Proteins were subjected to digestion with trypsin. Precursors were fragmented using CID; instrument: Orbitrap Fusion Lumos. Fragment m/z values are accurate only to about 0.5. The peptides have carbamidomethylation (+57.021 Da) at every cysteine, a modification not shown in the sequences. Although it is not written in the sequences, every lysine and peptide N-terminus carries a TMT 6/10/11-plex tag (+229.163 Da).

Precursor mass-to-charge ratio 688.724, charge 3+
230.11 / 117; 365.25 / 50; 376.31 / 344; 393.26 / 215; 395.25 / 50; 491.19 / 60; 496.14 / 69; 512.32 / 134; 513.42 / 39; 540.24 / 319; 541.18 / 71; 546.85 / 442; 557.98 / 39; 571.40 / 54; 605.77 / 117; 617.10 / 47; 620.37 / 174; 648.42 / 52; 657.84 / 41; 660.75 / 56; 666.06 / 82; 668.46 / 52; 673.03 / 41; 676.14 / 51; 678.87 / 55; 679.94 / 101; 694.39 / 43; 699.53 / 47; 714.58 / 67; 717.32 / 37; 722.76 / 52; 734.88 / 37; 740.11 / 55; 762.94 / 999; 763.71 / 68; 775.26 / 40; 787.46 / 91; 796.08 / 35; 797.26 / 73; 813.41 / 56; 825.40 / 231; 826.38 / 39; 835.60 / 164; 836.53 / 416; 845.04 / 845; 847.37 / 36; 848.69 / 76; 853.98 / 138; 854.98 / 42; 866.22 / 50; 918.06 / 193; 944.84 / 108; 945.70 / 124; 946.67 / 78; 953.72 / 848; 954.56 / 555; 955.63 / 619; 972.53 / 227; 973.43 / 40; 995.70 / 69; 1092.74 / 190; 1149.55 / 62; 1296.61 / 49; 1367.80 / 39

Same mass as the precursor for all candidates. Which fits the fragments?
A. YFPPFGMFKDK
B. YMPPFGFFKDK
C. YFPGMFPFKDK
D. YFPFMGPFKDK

C fits best. Count the b and y ions that match: 13 for A, 10 for B, 17 for C and 15 for D.

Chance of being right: 99%
Explained peaks:
m/z 376.31: y1
m/z 491.19: y2
m/z 848.69: y3
m/z 995.70: y4
m/z 1092.74: y5
m/z 546.85: y5^2+
m/z 620.37: y6^2+
m/z 714.58: y8^2+
m/z 762.94: y9^2+
m/z 836.53: y10^2+
m/z 393.26: b1
m/z 540.24: b2
m/z 694.39: b4
m/z 825.40: b5
m/z 972.53: b6
m/z 787.46: b9^2+
m/z 845.04: b10^2+
m/z 365.25: a1
m/z 512.32: a2
m/z 541.18: b2 M+1
m/z 826.38: b5 M+1
m/z 973.43: b6 M+1